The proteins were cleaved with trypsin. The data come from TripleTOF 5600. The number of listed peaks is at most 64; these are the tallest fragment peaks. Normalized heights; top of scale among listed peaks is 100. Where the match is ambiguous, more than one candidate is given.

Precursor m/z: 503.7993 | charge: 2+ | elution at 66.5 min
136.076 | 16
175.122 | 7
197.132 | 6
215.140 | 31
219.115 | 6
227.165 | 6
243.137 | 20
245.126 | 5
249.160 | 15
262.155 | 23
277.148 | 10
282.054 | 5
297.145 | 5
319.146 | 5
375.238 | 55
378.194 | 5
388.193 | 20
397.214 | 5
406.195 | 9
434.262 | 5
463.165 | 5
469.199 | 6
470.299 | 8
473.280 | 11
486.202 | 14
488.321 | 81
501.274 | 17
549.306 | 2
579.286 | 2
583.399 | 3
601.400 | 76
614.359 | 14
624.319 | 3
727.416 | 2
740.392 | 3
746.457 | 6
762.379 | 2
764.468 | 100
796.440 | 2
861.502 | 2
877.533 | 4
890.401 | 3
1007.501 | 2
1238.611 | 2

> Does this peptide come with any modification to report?
No modification to report.

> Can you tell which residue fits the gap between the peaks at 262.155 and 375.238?
The spacing of 113.083 matches leucine or isoleucine (L/I), whose residue mass is 113.084.

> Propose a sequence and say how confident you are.
1) ELYLLLSR [very strong, 99%]

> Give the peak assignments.
mz,ion
764.468,y6
488.321,y4
601.400,y5
375.238,y3
215.140,a2
262.155,y2
243.137,b2
388.193,b3-H2O
501.274,b4-H2O
136.076,imm(Y)
614.359,b5-H2O
406.195,b3
470.299,y4-H2O
175.122,y1
746.457,y6-H2O
245.126,y2-NH3
583.399,y5-H2O

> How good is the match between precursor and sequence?
The expected m/z is 503.8002, making the error -1.8 ppm.

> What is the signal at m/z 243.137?
m/z 243.137 = b2; the first 2 residues (EL), charge 1+.

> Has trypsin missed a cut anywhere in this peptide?
None present.